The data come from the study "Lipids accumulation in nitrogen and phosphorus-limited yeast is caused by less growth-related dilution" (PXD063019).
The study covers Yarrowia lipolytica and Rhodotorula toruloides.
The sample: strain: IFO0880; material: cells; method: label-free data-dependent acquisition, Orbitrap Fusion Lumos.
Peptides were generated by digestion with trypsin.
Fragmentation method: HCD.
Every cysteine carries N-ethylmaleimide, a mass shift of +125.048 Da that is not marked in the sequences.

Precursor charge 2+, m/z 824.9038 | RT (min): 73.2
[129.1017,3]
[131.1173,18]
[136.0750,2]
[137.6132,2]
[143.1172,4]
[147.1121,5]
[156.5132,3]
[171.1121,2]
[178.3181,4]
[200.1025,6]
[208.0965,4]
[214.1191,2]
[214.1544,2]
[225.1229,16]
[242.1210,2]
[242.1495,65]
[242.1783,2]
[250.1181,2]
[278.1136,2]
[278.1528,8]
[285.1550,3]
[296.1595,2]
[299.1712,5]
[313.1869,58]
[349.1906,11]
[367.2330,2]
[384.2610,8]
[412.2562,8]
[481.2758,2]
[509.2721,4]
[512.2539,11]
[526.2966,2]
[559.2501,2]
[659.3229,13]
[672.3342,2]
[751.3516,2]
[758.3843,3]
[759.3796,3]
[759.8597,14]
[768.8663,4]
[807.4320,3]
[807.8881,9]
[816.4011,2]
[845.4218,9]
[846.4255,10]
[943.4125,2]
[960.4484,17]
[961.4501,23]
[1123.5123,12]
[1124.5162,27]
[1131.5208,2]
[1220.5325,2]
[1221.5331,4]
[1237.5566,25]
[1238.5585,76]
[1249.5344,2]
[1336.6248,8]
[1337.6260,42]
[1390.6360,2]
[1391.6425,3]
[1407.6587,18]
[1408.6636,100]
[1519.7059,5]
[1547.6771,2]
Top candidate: IQAVNYDSVFYAMK
Probability correct: 0.99
Lower-ranked matches: none in contention
Modifications: none
Elemental formula: C76H113N17O22S
Calculated mass: 1647.7967 Da
Error: -2.2 ppm
Precursor neutral mass: 1647.793 Da
Stretches of unproven order: I1-Q2
Interpreted peaks: y1-H2O = 129.1017; Imm-Y = 136.0750; int. AV-CO = 143.1172; y1 = 147.1121; int. AV = 171.1121; int. QA = 200.1025; int. VN = 214.1191; a2 = 214.1544; b2-NH3 = 225.1229; b2 = 242.1495; int. NY-CO = 250.1181; int. NY = 278.1136; y2 = 278.1528; int. AVN = 285.1550; b3-NH3 = 296.1595; int. QAV = 299.1712; b3 = 313.1869; y3 = 349.1906; a4 = 384.2610; b4 = 412.2562; b5-NH3 = 509.2721; y4 = 512.2539; b5 = 526.2966; y5 = 659.3229; b6-NH3 = 672.3342; y6 = 758.3843; y7 = 845.4218; y8 = 960.4484; y9 = 1123.5123; y10-NH3 = 1220.5325; y10 = 1237.5566; y11 = 1336.6248; y12-NH3 = 1390.6360; y12-NH3 13C = 1391.6425; y12 = 1407.6587